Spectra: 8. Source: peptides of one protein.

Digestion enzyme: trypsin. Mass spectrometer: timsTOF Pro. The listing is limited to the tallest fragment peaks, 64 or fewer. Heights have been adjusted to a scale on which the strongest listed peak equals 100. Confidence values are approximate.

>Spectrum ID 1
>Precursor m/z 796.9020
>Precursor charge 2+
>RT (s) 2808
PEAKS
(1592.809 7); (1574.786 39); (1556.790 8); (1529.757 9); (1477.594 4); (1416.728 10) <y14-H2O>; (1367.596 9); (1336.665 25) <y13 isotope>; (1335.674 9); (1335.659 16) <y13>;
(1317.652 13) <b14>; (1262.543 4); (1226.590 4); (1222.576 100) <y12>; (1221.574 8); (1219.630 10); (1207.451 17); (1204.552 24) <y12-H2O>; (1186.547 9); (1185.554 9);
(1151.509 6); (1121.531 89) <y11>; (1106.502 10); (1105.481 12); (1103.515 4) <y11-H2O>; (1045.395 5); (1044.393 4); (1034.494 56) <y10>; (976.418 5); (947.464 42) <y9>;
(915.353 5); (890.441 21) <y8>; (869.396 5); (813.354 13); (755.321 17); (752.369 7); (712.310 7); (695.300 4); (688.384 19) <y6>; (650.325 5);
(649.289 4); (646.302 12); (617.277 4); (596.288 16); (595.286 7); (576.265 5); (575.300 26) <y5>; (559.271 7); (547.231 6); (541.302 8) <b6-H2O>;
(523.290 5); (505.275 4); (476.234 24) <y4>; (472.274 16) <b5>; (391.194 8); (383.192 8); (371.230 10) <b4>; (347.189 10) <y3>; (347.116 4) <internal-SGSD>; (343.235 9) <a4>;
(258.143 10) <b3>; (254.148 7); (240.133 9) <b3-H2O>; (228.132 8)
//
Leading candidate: ASVLTSSGSDLVEAEK
Conf.: firm, 99%

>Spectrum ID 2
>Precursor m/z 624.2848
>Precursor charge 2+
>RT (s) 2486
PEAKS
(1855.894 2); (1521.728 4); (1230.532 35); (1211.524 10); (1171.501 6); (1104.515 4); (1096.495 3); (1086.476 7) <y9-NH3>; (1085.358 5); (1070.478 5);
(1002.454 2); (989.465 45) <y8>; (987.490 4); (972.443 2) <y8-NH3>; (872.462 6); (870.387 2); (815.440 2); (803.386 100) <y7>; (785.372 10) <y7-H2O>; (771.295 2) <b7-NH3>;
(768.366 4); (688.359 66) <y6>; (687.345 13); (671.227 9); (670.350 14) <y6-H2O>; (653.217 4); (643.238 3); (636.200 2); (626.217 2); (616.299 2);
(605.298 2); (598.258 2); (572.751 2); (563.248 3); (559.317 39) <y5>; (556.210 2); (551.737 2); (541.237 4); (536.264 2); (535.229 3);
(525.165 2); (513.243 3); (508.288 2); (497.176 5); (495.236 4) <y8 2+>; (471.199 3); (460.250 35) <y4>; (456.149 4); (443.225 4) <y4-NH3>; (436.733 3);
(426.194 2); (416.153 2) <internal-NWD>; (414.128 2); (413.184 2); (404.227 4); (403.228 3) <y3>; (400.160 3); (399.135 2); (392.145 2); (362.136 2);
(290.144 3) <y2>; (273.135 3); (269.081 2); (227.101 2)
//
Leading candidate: SGNWDEVGIDR
Conf.: firm, 99%

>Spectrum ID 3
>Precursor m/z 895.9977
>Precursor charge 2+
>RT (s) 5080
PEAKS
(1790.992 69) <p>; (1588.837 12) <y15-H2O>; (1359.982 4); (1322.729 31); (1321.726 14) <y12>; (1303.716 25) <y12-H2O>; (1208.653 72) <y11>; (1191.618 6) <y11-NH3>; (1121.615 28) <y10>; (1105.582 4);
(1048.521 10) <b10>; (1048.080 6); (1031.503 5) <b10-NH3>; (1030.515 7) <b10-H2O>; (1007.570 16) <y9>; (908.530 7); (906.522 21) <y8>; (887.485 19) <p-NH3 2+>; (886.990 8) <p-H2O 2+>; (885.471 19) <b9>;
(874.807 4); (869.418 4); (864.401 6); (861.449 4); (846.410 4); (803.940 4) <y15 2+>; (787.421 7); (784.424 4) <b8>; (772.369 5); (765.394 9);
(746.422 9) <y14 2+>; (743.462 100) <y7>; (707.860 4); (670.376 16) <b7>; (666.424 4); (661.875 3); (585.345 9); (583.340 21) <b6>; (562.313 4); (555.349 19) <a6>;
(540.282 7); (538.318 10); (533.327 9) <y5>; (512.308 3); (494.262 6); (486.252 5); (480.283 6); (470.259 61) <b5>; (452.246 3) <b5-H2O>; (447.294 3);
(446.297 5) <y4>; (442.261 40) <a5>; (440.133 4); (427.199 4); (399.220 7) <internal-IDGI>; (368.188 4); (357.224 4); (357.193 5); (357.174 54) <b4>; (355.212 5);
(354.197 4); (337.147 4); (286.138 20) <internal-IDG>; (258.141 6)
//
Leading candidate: AIDGILSNTYPLSSIVK
Conf.: firm, 99%

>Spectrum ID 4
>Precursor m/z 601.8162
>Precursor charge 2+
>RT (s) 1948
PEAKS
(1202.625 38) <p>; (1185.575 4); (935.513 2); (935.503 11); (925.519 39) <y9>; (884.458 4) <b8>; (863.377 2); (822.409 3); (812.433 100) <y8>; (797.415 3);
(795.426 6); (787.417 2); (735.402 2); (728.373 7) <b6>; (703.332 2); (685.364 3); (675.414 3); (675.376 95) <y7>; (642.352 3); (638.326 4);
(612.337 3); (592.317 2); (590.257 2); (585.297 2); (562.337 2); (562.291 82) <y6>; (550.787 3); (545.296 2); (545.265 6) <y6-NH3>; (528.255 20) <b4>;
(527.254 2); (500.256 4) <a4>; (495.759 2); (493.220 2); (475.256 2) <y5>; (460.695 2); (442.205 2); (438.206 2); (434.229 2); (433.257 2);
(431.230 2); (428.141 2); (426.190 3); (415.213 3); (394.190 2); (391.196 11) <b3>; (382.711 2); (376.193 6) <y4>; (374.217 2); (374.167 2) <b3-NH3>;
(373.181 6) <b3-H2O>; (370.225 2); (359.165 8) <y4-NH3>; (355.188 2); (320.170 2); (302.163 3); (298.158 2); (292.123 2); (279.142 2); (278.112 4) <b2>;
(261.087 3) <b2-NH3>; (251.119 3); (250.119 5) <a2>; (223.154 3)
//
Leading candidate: NYLHISVGGSR
Conf.: firm, 99%

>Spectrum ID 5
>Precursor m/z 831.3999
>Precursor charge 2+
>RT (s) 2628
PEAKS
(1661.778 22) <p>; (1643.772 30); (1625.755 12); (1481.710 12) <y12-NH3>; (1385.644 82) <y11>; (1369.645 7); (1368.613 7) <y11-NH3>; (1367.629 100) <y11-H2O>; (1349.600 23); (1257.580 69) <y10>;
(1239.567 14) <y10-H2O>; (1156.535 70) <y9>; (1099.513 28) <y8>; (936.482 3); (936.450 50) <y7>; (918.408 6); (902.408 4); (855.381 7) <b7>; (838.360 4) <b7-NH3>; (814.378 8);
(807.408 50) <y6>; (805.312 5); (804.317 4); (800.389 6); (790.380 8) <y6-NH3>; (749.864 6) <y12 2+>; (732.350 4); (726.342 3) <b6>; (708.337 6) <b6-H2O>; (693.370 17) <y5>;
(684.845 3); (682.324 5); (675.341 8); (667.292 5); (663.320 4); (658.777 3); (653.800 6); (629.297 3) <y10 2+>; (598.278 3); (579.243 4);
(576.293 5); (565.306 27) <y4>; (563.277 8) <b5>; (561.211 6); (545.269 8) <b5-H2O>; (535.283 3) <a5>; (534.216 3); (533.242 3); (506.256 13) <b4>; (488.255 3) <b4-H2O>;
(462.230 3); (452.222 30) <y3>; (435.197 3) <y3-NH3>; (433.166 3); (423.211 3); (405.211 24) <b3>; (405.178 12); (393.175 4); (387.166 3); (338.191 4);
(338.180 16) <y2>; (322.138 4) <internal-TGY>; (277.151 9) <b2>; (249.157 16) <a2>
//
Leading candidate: YIQTGYENQLNYR
Conf.: firm, 99%

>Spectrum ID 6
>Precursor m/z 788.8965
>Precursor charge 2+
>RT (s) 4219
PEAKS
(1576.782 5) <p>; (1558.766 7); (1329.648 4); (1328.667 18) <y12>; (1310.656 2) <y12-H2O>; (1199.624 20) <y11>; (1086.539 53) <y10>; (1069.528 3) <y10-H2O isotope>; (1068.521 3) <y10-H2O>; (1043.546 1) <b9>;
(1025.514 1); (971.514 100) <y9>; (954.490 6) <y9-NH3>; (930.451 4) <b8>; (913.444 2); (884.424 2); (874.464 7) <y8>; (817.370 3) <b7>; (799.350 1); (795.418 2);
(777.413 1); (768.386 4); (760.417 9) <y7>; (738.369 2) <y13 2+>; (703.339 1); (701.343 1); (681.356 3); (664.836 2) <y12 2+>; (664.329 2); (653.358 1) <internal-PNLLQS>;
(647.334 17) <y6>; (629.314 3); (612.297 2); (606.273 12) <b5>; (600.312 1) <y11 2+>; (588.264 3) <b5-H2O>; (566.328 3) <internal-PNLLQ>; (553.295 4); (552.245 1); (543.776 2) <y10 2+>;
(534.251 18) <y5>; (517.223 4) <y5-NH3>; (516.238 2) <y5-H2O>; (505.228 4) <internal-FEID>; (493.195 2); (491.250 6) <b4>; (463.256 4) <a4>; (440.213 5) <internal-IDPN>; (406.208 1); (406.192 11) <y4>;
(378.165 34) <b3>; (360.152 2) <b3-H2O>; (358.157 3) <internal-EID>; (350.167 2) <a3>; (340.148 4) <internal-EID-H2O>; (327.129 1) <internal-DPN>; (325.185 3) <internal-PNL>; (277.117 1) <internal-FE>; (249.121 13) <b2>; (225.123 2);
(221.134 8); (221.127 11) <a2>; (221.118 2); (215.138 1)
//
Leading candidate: TFEIDPNLLQSDGK
Conf.: firm, 99%

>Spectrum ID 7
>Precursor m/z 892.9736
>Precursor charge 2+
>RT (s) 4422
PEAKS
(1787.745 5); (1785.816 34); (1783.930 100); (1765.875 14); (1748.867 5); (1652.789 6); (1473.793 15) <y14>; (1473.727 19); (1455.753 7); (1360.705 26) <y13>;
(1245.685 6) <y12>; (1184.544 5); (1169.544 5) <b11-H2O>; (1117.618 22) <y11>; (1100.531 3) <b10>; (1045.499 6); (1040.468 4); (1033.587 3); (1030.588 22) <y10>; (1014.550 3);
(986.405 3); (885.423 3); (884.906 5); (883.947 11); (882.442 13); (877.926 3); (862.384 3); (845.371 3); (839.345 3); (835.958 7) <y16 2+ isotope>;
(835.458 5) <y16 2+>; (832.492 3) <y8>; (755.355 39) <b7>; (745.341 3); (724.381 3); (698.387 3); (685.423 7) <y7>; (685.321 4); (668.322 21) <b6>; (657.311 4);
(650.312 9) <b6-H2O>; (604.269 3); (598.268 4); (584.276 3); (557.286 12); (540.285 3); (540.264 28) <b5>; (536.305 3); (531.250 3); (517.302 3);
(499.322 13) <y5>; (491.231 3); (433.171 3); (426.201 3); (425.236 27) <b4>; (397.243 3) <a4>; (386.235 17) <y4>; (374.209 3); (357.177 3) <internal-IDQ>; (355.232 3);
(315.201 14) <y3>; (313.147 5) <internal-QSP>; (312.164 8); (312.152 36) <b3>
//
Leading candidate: DPVIDQSPTFSVLAPAK
Conf.: firm, 99%

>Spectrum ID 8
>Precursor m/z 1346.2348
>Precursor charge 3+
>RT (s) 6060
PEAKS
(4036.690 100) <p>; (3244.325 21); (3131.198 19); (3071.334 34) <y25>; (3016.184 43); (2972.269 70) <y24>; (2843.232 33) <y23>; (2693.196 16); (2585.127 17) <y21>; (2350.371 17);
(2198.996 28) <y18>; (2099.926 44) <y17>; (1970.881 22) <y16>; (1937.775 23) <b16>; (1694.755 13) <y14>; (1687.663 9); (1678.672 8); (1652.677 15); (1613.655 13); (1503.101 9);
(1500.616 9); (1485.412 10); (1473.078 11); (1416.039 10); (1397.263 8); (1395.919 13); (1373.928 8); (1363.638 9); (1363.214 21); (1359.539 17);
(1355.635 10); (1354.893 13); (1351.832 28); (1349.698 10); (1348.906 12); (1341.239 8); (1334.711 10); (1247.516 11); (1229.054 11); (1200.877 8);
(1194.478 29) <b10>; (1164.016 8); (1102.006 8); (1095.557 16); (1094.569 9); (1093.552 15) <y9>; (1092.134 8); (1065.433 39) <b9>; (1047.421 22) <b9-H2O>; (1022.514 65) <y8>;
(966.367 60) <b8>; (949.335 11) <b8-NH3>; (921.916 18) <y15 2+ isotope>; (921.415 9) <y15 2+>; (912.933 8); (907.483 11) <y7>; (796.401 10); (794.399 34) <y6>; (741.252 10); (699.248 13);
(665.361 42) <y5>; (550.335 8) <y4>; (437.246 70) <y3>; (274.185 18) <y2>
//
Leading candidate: EDSYDENIVEEEEEQVEEFEEDDLADLEDIYVR
Conf.: firm, 99%

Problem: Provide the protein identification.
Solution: Complement C3-like (LOC113065133, A0A6P6M5W1, Carassius auratus).